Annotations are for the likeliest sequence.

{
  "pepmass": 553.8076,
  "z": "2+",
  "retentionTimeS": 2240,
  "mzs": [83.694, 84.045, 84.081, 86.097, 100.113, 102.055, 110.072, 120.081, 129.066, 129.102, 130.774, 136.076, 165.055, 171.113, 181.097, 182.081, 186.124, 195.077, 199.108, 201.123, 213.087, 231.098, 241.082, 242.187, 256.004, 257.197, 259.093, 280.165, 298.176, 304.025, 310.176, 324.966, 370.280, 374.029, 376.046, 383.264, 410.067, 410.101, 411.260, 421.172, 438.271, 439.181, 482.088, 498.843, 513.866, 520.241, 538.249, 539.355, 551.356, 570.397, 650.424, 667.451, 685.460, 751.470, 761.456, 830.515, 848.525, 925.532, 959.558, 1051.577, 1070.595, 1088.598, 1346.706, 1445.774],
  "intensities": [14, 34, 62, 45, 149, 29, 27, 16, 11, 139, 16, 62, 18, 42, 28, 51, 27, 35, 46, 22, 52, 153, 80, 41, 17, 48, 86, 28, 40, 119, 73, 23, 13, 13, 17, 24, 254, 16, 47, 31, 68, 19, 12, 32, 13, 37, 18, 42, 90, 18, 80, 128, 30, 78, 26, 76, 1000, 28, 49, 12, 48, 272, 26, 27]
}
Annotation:
| m/z | ion |
|---|---|
| 84.045 | immonium E-H2O |
| 84.081 | immonium K-NH3 |
| 86.097 | immonium L/I |
| 102.055 | a1+ |
| 136.076 | immonium Y |
| 171.113 | internal PT-CO |
| 181.097 | internal PT-H2O |
| 182.081 | y1+ |
| 199.108 | internal PT |
| 201.123 | internal TV |
| 231.098 | a2+ |
| 241.082 | b2-H2O+ |
| 242.187 | internal IK |
| 257.197 | internal KK |
| 259.093 | b2+ |
| 280.165 | internal PTV-H2O |
| 298.176 | internal PTV |
| 310.176 | y2+ |
| 370.280 | internal IKK |
| 411.260 | internal PTVI |
| 438.271 | y3+ |
| 439.181 | b4-H2O+ |
| 538.249 | b5-H2O+ |
| 539.355 | internal PTVIK |
| 551.356 | y4+ |
| 650.424 | y5+ |
| 667.451 | internal PTVIKK |
| 751.470 | y6+ |
| 830.515 | y7-H2O+ |
| 848.525 | y7+ |
| 925.532 | b8+ |
| 959.558 | y8-H2O+ |
Sequence: EEPTVIKKY, 99%
Mods: none; Theoretical neutral mass: 1105.6019 Da; Share of listed intensity explained: 63%; Taxon: Homo sapiens; Order not shown by the fragments: none

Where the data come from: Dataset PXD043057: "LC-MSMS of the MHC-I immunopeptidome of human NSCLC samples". The sample analysed here came from Homo sapiens. No protease was added before measurement. Instrument for these spectra: orbitrap.